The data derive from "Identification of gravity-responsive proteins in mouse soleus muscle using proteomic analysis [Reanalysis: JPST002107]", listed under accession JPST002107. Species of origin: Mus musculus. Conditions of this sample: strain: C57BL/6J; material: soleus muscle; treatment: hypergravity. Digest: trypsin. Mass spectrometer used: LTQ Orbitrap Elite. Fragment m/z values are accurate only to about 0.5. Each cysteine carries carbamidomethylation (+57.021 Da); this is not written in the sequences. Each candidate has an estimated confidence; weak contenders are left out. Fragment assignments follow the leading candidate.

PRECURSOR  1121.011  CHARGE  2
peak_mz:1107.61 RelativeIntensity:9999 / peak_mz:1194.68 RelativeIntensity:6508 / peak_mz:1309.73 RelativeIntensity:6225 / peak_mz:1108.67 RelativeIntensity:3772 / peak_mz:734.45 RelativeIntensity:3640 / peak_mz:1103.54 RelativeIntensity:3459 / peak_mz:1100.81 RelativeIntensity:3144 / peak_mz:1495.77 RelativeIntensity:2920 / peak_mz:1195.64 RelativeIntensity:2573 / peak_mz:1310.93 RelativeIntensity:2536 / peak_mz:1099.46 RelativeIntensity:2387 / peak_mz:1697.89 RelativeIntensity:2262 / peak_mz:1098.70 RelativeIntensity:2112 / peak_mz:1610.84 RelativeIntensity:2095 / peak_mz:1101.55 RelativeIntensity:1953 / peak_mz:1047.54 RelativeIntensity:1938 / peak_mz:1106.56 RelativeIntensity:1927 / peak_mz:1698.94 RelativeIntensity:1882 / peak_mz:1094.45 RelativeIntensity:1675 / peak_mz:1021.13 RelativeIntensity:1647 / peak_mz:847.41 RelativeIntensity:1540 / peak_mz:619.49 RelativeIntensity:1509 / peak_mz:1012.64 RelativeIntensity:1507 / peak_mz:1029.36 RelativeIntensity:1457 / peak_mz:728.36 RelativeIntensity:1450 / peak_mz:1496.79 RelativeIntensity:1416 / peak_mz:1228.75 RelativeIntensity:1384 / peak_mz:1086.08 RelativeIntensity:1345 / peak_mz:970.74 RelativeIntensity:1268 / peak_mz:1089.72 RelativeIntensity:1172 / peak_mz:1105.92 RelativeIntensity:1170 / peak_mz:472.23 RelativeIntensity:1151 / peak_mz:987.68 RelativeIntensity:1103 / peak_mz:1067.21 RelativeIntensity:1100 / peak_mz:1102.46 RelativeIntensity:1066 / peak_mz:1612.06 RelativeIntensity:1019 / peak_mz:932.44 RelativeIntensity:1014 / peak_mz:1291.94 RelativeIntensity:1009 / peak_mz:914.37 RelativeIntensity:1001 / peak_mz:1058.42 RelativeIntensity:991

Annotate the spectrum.
  619.49 y5
  734.45 y6 +D
  847.41 y7 +L
  1107.61 y9 +PY
  1194.68 y10 +S
  1309.73 y11 +D
  1495.77 y12 +W
  1610.84 y13 +D
  1697.89 y14 +S
  970.74 y16^2 +NQ
  1021.13 y17^2 +T
  932.44 b8
  1047.54 b9 +D
  1089.72 y9-H2O
  728.36 b7-H2O
  914.37 b8-H2O
  1106.56 a10
  1108.67 y9 isotope
  1195.64 y10 isotope
  1310.93 y11 isotope
  1496.79 y12 isotope
  1698.94 y14 isotope

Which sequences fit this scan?
SLTNQSDWDSPYLDMELAR, probability 0.99

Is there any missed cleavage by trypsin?
None.

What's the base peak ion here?
Ion: y9. m/z: 1107.61. Corresponds to the last 9 residues (PYLDMELAR), charge 1+.